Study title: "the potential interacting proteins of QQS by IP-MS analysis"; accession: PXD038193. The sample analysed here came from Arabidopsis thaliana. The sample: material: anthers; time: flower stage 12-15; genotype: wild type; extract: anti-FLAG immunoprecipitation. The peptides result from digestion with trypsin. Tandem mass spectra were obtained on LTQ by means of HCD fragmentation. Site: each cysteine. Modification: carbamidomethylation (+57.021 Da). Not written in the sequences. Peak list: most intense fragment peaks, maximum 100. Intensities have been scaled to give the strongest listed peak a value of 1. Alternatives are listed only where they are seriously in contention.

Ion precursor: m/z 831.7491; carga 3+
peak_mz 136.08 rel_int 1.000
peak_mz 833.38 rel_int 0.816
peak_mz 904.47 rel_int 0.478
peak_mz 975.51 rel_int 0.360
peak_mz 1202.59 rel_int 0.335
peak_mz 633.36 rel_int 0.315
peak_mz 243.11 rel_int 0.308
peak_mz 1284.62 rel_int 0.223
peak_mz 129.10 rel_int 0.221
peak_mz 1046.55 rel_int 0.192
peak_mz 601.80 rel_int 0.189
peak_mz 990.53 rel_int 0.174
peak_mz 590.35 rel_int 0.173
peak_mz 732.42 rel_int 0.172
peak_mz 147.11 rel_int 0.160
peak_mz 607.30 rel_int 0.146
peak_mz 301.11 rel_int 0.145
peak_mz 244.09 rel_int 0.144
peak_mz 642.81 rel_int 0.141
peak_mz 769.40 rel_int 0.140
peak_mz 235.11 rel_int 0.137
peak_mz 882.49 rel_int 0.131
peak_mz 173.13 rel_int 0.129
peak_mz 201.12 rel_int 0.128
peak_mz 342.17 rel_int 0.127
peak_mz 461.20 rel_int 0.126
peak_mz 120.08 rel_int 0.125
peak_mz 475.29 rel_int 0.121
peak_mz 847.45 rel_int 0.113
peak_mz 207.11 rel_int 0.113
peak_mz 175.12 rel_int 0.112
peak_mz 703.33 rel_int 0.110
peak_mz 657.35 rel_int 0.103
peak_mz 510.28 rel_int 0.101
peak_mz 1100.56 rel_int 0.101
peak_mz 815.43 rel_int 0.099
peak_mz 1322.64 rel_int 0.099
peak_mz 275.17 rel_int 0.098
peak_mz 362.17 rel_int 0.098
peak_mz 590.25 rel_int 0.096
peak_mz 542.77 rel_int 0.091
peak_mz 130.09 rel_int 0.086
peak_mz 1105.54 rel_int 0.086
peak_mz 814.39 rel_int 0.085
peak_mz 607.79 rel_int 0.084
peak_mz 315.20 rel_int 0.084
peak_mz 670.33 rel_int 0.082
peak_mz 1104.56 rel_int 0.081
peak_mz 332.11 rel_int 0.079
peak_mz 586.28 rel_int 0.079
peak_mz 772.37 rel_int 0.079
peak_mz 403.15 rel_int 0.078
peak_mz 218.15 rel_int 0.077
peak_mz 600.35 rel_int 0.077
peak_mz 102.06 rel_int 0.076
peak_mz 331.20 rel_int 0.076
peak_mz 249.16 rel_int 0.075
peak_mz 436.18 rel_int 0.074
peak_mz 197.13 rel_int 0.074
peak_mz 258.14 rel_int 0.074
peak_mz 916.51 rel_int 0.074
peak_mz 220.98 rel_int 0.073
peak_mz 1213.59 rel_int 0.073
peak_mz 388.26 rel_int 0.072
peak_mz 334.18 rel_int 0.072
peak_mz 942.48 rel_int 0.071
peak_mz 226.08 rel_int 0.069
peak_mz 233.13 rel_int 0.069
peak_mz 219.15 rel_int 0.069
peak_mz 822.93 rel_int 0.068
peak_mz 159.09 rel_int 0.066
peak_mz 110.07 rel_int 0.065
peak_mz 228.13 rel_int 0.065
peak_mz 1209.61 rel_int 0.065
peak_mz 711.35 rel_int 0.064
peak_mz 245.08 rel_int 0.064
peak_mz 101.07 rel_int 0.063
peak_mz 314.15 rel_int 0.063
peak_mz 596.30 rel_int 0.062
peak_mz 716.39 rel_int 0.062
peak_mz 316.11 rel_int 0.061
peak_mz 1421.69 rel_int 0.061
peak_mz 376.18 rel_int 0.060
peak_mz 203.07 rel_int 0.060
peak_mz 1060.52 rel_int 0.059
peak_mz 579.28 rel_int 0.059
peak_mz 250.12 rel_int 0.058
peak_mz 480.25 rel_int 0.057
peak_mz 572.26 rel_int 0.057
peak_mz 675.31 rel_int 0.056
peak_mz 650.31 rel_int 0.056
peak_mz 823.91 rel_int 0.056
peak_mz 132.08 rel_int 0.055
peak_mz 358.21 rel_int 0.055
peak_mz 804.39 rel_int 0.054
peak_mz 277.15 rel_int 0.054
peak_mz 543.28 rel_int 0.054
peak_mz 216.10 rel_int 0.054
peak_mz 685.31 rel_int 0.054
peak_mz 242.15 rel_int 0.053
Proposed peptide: YLHQQVLSDEAYAAGDVGTSLQK
Estimated probability: 99%
Competing matches: nothing close
Mods: none | Elemental formula: C109H169N29O38 | Mass error: +2.9 ppm | Share of listed intensity explained: 44% | Bond coverage: 17 of 22 | Measured neutral mass: 2492.225 Da
Labelled peaks: Y immonium = 136.08, y9 = 904.47, y10 = 975.51, y6 = 633.36, b11 = 1284.62, y1-H2O = 129.10, y11 = 1046.55, y7 = 732.42, y1 = 147.11, b10++ = 607.30, int(AGD) = 244.09, b11++ = 642.81, b6 = 769.40, b7 = 882.49, y4 = 475.29, y8 = 847.45, y2 = 275.17, b9++ = 542.77, y1-NH3 = 130.09, b5 = 670.33, int(SDE) = 332.11, int(SDEA) = 403.15, E immonium = 102.06, a2 = 249.16, y2-NH3 = 258.14, b10 = 1213.59, y3 = 388.26, H immonium = 110.07, y12 = 1209.61, Q immonium = 101.07, y12-H2O++ = 596.30, int(DEA) = 316.11, b2 = 277.15